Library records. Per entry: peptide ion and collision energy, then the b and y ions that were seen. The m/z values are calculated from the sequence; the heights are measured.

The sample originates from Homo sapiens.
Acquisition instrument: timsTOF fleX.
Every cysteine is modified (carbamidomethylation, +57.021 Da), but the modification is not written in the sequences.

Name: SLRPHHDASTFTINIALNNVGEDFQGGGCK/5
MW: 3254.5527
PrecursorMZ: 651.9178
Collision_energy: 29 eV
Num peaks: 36
357.224 165 b3+
377.171 487 y7++
421.186 462 y4+
457.733 479 b8++
478.208 421 y5+
501.249 719 b9++
527.717 586 y10++
551.773 859 b10++
577.251 999 y11++
591.336 380 b5+
606.266 528 y6+
625.307 784 b11++
634.272 619 y12++
675.831 818 b12++
728.395 248 b6+
732.373 776 b13++
747.836 578 y14++
753.335 91 y7+
783.354 694 y15++
789.395 809 b14++
843.422 83 b7+
845.937 190 b15++
868.362 586 y8+
881.455 553 b16++
937.997 355 b17++
953.460 371 y18++
997.404 413 y9+
1052.040 471 b19++
1054.426 710 y10+
1077.518 330 y20++
1153.494 256 y11+
1249.607 363 b11+
1252.120 471 b23++
1267.537 83 y12+
1381.580 74 y13+
1494.664 124 y14+

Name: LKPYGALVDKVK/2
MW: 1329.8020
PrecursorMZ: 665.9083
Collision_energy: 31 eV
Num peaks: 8
339.239 132 b3+
374.276 661 y3+
588.372 573 y5+
701.456 720 y6+
772.493 353 y7+
829.514 338 y8+
992.578 691 y9+
1089.630 999 y10+

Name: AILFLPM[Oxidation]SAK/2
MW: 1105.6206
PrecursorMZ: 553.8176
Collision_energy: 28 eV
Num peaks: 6
298.213 884 b3+
445.281 999 b4+
549.270 987 y5+
662.354 539 y6+
809.423 723 y7+
922.507 769 y8+

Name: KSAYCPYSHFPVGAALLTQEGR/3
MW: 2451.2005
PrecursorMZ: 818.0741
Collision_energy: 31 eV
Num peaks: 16
489.242 939 y4+
590.289 999 y5+
606.341 706 y12++
621.274 504 b10++
703.373 383 y6+
816.457 696 y7+
818.882 787 b15++
887.495 383 y8+
921.979 575 y17++
931.967 444 b17++
1001.994 293 y18++
1015.553 212 y10+
1083.526 535 y19++
1114.621 91 y11+
1211.674 242 y12+
1495.802 232 y14+

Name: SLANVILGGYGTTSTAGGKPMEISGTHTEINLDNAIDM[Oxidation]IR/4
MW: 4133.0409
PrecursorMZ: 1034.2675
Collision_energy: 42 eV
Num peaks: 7
485.272 627 b5+
598.356 209 b6+
711.440 325 b7+
768.461 546 b8+
825.483 953 b9+
848.429 999 y7+
1145.046 801 y20++

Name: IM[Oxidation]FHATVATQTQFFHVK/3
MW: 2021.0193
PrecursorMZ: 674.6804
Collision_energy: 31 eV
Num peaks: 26
383.240 566 y3+
408.195 358 b3+
444.226 516 b8++
453.745 599 y7++
494.750 741 b9++
530.309 350 y4+
545.254 383 b4+
558.779 516 b10++
568.298 799 y9++
609.303 516 b11++
616.291 92 b5+
653.351 741 y11++
673.332 549 b12++
677.377 999 y5+
717.339 666 b6+
739.394 500 y13++
805.436 899 y6+
816.407 508 b7+
887.444 358 b8+
906.483 524 y7+
938.464 741 b16++
954.975 483 y16++
988.492 75 b9+
1034.542 233 y8+
1135.589 508 y9+
1206.627 241 y10+

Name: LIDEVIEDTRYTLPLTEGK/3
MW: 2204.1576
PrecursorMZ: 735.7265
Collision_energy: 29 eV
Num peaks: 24
342.202 95 b3+
471.245 410 b4+
570.313 295 b5+
592.812 549 b10++
639.856 519 y11++
644.361 260 y6+
674.343 500 b11++
683.397 250 b6+
697.370 230 y12++
724.867 395 b12++
757.445 90 y7+
761.891 350 y13++
781.409 195 b13++
812.440 45 b7+
818.433 465 y14++
858.493 245 y8+
867.967 150 y15++
927.467 245 b8+
932.489 475 y16++
990.002 999 y17++
1001.523 110 b17++
1021.556 50 y9+
1028.515 50 b9+
1046.544 330 y18++

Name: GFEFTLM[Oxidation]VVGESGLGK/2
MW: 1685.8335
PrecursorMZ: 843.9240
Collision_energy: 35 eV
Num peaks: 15
334.140 648 b3+
461.272 615 y5+
481.208 604 b4+
582.256 417 b5+
590.314 505 y6+
647.336 714 y7+
695.340 483 b6+
746.404 406 y8+
842.375 593 b7+
845.473 999 y9+
941.444 516 b8+
992.508 724 y10+
1040.512 790 b9+
1105.592 198 y11+
1483.714 99 b14+

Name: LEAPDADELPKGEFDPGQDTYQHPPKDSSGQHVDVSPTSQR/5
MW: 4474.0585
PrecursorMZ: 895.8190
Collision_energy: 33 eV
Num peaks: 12
243.134 619 b2+
314.171 957 b3+
526.251 127 b5+
588.310 732 y5+
597.288 478 b6+
675.342 802 y6+
712.315 718 b7+
774.410 155 y7+
841.357 872 b8+
954.441 141 b9+
988.506 506 y9+
1365.653 999 b13+

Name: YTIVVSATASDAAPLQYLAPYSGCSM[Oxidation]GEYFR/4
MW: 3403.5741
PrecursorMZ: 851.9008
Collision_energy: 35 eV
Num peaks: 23
477.271 247 b4+
485.251 659 y3+
533.210 906 y8++
576.339 566 b5+
614.293 999 y4+
671.315 422 y5+
686.768 783 y11++
735.295 968 y12++
770.813 649 y13++
818.350 247 y6+
827.355 433 y14++
835.456 93 b8+
905.382 824 y7+
906.493 216 b9+
908.887 433 y15++
1065.413 679 y8+
1077.985 443 y18++
1108.552 113 b11+
1122.434 474 y9+
1179.589 474 b12+
1209.466 309 y10+
1250.626 113 b13+
1469.582 391 y12+

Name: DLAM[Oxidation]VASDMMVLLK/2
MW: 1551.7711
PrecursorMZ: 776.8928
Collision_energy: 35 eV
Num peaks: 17
300.155 321 b3+
373.281 271 y3+
447.191 913 b4+
472.349 293 y4+
546.259 571 b5+
603.390 500 y5+
617.296 357 b6+
704.328 457 b7+
734.430 321 y6+
819.355 457 b8+
849.457 457 y7+
936.489 892 y8+
1007.526 999 y9+
1081.436 193 b10+
1106.595 492 y10+
1253.630 64 y11+
1324.667 143 y12+

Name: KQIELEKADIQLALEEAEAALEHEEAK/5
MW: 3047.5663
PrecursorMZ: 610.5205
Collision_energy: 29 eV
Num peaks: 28
371.672 82 y6++
463.733 527 y8++
476.235 354 y4+
499.251 890 y9++
528.290 790 b9++
563.772 808 y10++
584.832 363 b10++
599.291 672 y11++
612.372 436 b5+
613.294 318 y5+
648.862 563 b11++
663.812 281 y12++
728.334 763 y13++
740.922 527 b13++
741.414 409 b6+
742.337 436 y6+
784.876 681 y14++
797.464 999 b14++
820.394 527 y15++
855.421 281 y7+
926.458 409 y8+
926.507 454 b16++
940.546 472 b8+
997.495 272 y9+
997.508 100 y18++
1055.573 245 b9+
1197.575 309 y11+
1326.617 218 y12+